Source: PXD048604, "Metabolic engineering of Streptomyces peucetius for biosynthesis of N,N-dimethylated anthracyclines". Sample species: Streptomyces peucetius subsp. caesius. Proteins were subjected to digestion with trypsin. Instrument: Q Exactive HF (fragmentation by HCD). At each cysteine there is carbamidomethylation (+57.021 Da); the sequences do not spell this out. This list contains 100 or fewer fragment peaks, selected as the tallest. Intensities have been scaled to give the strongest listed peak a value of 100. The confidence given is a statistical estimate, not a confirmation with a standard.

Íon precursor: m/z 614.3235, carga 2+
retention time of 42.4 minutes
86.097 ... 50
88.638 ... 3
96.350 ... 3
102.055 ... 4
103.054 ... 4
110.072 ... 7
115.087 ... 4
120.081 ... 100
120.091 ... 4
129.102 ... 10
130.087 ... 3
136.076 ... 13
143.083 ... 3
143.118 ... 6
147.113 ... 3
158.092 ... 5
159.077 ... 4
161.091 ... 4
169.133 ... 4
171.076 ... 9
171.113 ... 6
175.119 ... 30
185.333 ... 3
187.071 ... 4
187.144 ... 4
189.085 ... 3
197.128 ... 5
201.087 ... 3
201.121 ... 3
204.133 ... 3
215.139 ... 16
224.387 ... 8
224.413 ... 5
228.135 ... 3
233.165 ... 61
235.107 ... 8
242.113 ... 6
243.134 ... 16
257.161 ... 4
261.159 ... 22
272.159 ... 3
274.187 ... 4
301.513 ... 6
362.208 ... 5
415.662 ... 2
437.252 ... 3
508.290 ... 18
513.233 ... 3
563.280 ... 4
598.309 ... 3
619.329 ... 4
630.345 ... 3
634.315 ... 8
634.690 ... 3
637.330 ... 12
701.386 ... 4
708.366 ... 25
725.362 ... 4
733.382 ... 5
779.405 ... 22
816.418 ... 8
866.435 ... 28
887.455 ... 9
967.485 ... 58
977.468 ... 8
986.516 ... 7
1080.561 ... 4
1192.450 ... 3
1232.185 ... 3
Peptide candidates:
* FLTSAAEAYVR | 99%
Formula: C56H86N14O17
Monoisotopic mass: 1226.6295 Da
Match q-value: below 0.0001
Peak annotations:
imm(L/I)	86.097
imm(E)	102.055
int. AA-CO	115.087
imm(F)	120.081
imm(Y)	136.076
int. AA	143.083
y1-NH3	158.092
int. SA	159.077
int. TS-CO	161.091
int. TS-H2O	171.076
y1	175.119
int. LT-CO	187.144
int. TS	189.085
int. LT-H2O	197.128
int. AE	201.087
int. LT	215.139
a2	233.165
int. AY	235.107
y2-NH3	257.161
b2	261.159
y2	274.187
b3	362.208
y3	437.252
y4	508.290
y5	637.330
y6	708.366
y7	779.405
y8	866.435
y9	967.485
y10	1080.561